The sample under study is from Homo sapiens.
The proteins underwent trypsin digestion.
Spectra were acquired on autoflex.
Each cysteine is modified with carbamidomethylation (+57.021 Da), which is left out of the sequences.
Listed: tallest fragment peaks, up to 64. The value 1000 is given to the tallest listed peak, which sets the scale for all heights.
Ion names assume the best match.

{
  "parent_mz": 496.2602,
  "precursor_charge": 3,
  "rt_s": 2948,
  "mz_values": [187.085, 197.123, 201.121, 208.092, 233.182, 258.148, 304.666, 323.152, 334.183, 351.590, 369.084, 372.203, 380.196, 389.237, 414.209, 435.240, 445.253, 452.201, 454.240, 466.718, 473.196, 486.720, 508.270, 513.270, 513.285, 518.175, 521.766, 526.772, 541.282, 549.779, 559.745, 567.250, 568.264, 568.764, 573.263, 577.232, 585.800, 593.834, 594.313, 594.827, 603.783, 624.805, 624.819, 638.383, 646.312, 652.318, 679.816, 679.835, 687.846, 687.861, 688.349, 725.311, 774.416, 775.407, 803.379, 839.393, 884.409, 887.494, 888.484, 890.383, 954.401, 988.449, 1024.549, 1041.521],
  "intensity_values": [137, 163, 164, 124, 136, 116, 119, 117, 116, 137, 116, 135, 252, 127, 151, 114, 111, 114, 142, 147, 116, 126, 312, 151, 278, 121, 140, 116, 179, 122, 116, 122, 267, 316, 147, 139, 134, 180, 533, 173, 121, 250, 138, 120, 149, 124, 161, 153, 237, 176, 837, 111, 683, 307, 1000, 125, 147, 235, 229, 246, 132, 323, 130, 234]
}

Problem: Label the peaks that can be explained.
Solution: y3 = 389.237 | y6 = 774.416 | y7 = 887.494 | y8 = 1024.549 | y9++ = 594.313 | b8++ = 549.779 | y2-H2O = 258.148 | y9-NH3++ = 585.800 | a3 = 435.240

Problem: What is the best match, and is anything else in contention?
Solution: LWYHLHTFLEK
Probability correct: 98%

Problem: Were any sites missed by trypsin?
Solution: None present.

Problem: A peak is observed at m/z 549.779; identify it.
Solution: mz=549.779; ion=b8++; description=the first 8 residues (LWYHLHTF), charge 2+